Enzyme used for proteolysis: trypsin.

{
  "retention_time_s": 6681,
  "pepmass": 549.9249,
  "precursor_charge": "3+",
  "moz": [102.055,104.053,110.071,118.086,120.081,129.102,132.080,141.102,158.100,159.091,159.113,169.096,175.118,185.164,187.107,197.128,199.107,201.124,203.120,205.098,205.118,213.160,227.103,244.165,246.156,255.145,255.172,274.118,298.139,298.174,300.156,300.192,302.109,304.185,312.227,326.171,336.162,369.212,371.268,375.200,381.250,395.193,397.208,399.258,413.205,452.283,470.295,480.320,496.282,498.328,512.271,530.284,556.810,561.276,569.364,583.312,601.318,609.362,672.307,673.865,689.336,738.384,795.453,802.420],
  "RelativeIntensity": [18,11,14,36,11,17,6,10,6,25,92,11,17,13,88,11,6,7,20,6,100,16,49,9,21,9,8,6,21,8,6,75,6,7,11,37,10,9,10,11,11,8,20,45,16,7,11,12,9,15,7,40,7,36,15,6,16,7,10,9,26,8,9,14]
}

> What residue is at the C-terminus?
Arginine, i.e. R.

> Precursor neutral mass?
In daltons, 1646.753, from (m/z − 1.00728) × 3.

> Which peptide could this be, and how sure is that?
1. MVWDNAEIQWEAR (near certain)

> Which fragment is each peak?
175.118 is y1 | 246.156 is y2 | 375.200 is y3 | 561.276 is y4 | 689.336 is y5 | 802.420 is y6 | 672.307 is y5-17 | 336.162 is y5-18^2+ | 203.120 is a2 | 102.055 is immonium E | 104.053 is immonium M | 159.091 is immonium W
Probably mixed in: SVLVVAPEVSV, 2+, precursor 549.82. Ions: 118.086 is y1 | 187.107 is b2 | 205.118 is y2 | 300.192 is b3 | 304.185 is y3 | 399.258 is b4 | 498.328 is b5 | 530.284 is y5 | 569.364 is b6 | 601.318 is y6